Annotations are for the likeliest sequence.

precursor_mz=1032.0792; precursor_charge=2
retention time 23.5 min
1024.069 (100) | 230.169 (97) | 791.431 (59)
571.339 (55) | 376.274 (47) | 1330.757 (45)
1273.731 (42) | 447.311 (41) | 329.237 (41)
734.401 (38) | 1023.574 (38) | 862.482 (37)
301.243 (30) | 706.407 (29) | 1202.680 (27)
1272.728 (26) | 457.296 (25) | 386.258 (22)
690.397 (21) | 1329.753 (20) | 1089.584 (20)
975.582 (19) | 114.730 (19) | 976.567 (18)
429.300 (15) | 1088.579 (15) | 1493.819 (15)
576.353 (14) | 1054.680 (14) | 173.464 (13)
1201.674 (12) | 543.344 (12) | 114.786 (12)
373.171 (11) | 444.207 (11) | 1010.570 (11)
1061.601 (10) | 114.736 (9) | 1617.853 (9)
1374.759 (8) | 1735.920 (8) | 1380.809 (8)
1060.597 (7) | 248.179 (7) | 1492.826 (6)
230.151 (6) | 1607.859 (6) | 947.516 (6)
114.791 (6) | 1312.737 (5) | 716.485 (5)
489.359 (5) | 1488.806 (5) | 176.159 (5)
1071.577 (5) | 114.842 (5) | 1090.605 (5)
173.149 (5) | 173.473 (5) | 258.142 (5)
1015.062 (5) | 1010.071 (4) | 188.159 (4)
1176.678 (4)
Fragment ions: 230.169 -> intact tag | 301.243 -> a1 | 329.237 -> b1 | 376.274 -> y1 | 386.258 -> b2 | 429.300 -> a3 | 447.311 -> y2 | 457.296 -> b3 | 543.344 -> a4 | 571.339 -> b4 | 576.353 -> y3 | 690.397 -> y4 | 706.407 -> a5 | 734.401 -> b5 | 862.482 -> y6 | 1023.574 -> prec-17^2 | 1201.674 -> b10 | 1312.737 -> y11-17 | 1329.753 -> y11 | 1492.826 -> y12
Rank 1: (tmt)-VGANYGPSLLATNEAK(tmt)
Estimated probability: 99%
Could also be: none found
Modified residues: a TMT 6/10/11-plex tag on the N-terminus and a TMT 6/10/11-plex tag on K16
Elemental formula: C86[13C]8H153N21[15N]2O28
Monoisotopic mass: 2062.1464 Da
Intensity explained: 49%
Cleavages seen: 10 of 15
Protein: Branched-chain-amino-acid aminotransferase (CTHT_0062930, G0SE93)
Residues: 245-260
Taxon: Chaetomium thermophilum
Measured neutral mass: 2062.144 Da
Residues whose order the peaks leave open: G6-L10, A11-T12

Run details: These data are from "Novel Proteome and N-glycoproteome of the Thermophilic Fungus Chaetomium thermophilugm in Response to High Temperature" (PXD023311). The sample was sourced from Thermochaetoides thermophila. Sample details: strain: CGMCC 3.17990; material: mycelium; medium: CCM medium; time: 3 days growth; temperature: 30, 50 and 55 °C mixed in one TMT set; fraction: 11. The digest was prepared with trypsin. The instrument was Q Exactive Plus, and the fragmentation method was HCD.